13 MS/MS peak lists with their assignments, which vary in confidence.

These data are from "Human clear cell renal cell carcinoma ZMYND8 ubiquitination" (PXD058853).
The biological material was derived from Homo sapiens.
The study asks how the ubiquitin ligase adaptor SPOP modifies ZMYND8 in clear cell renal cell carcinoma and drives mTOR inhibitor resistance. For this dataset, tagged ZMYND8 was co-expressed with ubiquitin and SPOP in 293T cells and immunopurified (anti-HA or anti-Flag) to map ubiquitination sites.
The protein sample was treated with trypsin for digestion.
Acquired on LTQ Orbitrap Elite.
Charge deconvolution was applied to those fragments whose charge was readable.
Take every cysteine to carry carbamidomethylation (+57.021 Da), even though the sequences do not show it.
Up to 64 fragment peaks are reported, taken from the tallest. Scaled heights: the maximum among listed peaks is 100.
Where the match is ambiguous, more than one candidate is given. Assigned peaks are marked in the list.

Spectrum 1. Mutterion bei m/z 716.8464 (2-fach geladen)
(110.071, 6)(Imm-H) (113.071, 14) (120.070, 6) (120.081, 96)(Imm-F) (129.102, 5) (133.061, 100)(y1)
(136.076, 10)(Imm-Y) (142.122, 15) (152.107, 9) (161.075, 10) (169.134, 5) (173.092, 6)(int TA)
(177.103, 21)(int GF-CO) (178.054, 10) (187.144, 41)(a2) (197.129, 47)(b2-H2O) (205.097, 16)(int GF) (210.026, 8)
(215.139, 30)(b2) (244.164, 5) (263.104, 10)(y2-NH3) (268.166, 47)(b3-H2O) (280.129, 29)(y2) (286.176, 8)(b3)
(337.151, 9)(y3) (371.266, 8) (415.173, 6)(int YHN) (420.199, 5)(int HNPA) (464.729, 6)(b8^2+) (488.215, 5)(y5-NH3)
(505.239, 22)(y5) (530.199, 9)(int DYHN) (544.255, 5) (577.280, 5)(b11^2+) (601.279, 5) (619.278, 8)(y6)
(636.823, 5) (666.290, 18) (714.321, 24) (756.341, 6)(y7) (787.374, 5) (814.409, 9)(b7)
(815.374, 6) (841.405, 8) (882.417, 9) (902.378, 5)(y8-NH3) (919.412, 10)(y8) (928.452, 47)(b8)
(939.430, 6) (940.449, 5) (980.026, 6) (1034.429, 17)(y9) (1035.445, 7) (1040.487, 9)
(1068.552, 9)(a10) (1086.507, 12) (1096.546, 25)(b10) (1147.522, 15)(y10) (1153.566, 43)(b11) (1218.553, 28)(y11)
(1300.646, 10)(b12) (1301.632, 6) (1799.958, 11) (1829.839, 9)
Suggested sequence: LTALDYHNPAGFN
Confidence: confident
Bond coverage: 10 of 12 | Specificity: one end was not made by the enzyme

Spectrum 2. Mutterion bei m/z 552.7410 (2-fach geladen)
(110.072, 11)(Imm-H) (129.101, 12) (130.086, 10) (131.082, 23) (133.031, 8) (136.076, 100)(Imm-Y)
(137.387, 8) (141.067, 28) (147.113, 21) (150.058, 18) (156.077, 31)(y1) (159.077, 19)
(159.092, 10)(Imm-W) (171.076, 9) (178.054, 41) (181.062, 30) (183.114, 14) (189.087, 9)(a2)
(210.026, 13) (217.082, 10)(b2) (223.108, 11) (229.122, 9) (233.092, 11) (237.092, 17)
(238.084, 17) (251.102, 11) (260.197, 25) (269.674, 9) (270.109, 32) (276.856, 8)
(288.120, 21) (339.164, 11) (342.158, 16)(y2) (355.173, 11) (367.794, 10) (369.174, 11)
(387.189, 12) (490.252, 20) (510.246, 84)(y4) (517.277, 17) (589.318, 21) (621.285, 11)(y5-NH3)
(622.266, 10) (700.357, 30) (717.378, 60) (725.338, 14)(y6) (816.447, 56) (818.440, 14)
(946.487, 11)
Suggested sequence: ESYSQPAWH
Confidence: confident
Bond coverage: 5 of 8 | Specificity: one end was not made by the enzyme

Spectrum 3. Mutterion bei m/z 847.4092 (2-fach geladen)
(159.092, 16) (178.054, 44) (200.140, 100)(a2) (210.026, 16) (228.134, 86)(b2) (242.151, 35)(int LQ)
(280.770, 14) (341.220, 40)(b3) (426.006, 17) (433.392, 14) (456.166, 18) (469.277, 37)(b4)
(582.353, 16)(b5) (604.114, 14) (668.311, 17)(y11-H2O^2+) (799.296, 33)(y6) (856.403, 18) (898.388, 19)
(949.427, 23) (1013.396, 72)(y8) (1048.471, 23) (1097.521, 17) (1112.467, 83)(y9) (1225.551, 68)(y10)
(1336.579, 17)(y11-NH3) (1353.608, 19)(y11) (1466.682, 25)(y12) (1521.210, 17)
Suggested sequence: NILQIVDVCM[Oxidation]ESEK
Confidence: fairly confident
Bond coverage: 6 of 13 | Specificity: one end was not made by the enzyme

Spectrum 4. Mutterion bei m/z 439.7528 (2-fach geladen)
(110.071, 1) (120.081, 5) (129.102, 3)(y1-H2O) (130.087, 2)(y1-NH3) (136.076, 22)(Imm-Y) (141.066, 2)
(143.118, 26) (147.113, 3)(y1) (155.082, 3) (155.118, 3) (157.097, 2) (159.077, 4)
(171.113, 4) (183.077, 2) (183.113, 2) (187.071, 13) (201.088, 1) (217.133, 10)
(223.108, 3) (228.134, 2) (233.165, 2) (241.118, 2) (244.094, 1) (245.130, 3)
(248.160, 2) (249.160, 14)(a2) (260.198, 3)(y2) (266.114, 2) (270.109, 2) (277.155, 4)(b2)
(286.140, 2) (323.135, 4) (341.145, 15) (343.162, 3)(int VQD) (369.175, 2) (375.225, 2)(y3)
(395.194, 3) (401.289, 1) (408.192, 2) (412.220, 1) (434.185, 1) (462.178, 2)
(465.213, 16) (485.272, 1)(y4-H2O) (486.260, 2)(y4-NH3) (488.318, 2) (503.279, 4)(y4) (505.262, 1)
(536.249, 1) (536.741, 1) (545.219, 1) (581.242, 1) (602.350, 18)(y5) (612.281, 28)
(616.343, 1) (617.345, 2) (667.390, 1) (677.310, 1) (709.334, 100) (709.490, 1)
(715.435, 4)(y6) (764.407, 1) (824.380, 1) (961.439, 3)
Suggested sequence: YLVQDLK
Confidence: fairly confident
Bond coverage: 6 of 6 | Specificity: one end was not made by the enzyme

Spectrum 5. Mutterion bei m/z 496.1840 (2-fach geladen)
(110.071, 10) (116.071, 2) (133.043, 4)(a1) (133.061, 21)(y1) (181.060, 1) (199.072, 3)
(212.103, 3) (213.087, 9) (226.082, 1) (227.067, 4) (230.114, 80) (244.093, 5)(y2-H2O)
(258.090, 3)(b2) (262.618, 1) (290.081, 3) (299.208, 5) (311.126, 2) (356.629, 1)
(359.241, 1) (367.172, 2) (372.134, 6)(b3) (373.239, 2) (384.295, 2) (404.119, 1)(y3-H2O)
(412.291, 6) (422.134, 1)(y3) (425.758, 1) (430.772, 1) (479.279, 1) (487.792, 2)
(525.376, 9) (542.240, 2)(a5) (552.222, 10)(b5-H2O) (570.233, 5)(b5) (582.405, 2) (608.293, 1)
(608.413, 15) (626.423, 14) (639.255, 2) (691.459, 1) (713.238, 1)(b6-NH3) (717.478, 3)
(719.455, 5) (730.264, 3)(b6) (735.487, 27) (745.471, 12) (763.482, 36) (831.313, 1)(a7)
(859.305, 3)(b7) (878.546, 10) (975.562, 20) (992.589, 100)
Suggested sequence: CPNPTCEN
Confidence: tentative

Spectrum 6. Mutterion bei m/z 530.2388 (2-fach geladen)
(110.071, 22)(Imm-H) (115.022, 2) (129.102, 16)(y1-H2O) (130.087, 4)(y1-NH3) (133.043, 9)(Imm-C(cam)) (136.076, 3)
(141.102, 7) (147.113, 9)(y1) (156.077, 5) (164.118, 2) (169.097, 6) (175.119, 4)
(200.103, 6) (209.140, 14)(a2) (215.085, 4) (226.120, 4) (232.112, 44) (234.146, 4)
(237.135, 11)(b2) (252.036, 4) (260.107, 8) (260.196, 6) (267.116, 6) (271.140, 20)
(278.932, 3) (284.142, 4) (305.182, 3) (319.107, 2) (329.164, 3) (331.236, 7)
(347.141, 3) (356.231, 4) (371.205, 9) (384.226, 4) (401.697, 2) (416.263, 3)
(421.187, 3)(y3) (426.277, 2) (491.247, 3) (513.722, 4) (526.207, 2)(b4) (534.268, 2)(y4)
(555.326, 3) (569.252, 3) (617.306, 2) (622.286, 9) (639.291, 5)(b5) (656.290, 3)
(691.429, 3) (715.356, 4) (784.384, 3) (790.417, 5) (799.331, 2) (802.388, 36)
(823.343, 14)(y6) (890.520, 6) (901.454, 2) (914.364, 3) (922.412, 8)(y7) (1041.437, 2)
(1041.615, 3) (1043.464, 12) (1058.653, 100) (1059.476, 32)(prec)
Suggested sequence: HVCELCNK
Confidence: fairly confident
Bond coverage: 5 of 7 | Specificity: one end was not made by the enzyme

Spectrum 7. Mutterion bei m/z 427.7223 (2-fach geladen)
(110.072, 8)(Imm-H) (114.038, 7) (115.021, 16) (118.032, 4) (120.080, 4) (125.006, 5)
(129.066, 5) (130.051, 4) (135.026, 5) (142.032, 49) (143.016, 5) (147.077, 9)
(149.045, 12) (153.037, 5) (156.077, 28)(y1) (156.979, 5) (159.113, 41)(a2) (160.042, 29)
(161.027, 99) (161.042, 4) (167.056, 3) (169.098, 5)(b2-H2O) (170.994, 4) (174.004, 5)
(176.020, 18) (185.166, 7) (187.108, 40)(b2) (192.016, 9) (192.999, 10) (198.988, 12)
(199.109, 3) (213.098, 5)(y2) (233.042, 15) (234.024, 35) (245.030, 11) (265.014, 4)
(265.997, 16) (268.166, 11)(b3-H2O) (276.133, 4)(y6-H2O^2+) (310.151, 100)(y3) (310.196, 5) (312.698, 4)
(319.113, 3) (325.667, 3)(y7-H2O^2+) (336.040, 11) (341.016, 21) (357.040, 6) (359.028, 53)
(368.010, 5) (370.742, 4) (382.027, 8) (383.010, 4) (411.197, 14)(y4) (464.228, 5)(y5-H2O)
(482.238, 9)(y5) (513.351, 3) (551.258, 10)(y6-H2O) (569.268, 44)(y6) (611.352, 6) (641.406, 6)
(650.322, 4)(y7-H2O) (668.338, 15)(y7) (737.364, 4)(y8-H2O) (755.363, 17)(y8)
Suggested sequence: VSVSATPGH
Confidence: confident
Bond coverage: 8 of 8 | Specificity: one end was not made by the enzyme

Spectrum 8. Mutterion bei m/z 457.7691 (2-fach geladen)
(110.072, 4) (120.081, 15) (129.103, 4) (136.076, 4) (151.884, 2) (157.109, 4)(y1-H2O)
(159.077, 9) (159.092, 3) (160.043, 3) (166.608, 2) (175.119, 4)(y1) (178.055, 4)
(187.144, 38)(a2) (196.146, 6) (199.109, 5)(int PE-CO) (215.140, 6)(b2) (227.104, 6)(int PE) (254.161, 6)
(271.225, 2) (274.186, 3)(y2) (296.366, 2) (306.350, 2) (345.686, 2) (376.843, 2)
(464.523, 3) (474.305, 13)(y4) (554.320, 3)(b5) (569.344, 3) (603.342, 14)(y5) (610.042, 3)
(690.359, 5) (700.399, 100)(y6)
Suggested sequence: TIPELSVR
Confidence: confident
Bond coverage: 6 of 7

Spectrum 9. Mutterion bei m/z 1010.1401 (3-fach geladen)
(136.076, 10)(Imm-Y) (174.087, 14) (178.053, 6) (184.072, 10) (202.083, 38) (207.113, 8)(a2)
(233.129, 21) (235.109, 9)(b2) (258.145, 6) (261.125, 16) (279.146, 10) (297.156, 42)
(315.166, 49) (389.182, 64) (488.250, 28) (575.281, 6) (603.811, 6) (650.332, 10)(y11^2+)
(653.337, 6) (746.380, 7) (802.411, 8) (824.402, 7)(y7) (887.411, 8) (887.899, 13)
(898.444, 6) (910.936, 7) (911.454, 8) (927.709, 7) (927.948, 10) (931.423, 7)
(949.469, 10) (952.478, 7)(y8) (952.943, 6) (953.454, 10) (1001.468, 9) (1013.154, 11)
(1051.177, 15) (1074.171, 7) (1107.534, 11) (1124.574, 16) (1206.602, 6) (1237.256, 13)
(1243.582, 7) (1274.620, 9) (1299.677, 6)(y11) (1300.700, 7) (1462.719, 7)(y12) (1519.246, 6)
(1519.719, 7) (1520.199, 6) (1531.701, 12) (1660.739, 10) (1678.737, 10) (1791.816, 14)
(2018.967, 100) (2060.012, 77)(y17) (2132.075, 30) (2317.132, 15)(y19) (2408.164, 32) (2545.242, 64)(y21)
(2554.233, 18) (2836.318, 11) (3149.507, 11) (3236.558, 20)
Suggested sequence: AYSCPMWAPHSYLYPLHQAYLAACR picked at isotope +2
Confidence: tentative

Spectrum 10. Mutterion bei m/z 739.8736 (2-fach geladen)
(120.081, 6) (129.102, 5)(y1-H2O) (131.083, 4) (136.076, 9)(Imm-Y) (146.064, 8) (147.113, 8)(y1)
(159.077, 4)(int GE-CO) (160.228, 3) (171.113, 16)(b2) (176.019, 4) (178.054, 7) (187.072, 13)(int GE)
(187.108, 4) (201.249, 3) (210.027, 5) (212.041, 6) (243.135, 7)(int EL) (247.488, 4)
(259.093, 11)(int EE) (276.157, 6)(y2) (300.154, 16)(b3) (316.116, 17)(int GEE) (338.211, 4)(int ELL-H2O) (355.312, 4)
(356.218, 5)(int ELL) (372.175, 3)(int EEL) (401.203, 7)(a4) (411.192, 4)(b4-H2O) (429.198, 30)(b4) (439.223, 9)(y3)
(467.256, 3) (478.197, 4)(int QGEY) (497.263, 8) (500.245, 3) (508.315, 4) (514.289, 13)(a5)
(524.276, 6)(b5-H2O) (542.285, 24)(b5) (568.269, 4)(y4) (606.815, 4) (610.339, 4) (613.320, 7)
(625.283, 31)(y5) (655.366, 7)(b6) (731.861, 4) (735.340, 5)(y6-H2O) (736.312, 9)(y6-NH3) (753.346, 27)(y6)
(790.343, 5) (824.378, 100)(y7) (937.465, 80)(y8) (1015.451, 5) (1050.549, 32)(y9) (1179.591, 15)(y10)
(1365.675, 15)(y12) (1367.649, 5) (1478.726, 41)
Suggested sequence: LGEELLAQGEYEK
Confidence: confident
Bond coverage: 12 of 12 | Specificity: one end was not made by the enzyme

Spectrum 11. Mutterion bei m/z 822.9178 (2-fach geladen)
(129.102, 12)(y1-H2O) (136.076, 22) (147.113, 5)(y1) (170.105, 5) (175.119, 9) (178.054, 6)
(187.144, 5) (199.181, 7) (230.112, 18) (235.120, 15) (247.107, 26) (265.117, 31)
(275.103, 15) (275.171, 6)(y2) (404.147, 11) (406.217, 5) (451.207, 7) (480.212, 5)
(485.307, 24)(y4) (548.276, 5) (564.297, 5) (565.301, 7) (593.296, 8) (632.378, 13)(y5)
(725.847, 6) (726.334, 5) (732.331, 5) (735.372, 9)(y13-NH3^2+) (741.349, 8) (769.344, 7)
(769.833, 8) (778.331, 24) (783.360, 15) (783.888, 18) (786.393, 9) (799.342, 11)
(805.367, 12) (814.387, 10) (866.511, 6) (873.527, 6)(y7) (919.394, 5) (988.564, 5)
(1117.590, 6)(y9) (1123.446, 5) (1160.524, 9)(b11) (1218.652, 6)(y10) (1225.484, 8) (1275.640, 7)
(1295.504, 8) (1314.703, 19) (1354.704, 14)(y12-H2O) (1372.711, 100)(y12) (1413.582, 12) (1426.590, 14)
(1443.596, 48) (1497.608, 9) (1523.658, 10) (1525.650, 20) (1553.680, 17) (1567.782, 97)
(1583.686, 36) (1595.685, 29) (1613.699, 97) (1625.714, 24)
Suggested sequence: GTNPGTEDIQFPIQK
Confidence: confident
Bond coverage: 8 of 14 | Specificity: one end was not made by the enzyme

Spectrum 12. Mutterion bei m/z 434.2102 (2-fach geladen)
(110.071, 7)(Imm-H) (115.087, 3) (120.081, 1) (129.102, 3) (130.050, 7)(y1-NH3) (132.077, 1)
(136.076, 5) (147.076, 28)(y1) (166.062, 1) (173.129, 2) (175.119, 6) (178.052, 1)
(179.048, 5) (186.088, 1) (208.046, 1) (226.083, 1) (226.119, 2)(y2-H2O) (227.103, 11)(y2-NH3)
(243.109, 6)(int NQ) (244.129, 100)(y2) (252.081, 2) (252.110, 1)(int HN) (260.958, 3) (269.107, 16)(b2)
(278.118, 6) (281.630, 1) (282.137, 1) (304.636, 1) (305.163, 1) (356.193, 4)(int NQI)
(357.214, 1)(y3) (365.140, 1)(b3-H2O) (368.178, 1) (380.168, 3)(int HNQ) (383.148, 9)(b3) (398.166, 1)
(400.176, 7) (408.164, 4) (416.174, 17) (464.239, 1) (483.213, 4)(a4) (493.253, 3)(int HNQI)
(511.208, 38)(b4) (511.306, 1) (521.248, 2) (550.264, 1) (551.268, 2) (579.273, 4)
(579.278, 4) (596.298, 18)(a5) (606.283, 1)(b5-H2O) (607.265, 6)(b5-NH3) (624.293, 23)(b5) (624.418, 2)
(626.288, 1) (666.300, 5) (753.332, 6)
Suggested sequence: MHNQIPQ
Confidence: confident
Bond coverage: 5 of 6 | Specificity: one end was not made by the enzyme

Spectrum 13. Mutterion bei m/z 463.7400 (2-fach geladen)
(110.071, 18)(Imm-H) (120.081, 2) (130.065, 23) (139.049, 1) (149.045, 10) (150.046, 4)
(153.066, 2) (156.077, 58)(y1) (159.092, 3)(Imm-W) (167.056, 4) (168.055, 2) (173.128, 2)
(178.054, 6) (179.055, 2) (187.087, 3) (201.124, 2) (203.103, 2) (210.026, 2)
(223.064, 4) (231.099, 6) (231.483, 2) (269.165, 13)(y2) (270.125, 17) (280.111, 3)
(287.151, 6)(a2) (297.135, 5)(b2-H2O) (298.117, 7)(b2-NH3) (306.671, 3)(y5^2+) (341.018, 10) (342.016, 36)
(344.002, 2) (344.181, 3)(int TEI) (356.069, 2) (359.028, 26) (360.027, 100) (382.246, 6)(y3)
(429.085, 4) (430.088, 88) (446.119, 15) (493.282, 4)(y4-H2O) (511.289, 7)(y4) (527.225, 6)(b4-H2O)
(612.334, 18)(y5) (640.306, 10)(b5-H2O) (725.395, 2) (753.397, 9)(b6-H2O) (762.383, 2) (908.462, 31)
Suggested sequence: QWTEILH
Confidence: confident
Bond coverage: 5 of 6 | Specificity: one end was not made by the enzyme